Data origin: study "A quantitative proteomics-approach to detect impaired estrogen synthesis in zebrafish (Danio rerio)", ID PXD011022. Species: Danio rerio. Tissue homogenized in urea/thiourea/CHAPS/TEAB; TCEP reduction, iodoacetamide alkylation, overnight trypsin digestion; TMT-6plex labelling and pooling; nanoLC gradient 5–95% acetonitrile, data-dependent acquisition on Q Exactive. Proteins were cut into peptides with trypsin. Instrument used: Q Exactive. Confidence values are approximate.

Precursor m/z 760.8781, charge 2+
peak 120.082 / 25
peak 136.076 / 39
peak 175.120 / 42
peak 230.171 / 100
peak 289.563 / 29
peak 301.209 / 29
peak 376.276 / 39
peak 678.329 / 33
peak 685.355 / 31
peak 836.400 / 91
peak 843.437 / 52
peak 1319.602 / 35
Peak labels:
| m/z | ion |
|---|---|
| 120.082 | immonium F |
| 136.076 | immonium Y |
| 175.120 | y1 |
| 230.171 | cleaved tag |
| 301.209 | b1 |
| 678.329 | b4 |
| 836.400 | b6 |
| 843.437 | y7 |
Peptide: [+229.1629]-ADFDTGYVTFR, fairly confident, 90%
Chemical formula: C67[13C]4H102N15[15N]O21 | Monoisotopic mass: 1519.7510 Da | Precursor error: -6.1 ppm | Share of listed intensity explained: 75% | Bond coverage: 4 of 10 | Species: Danio rerio | Order taken from the database: D2-D4, T5-G6, Y7-F10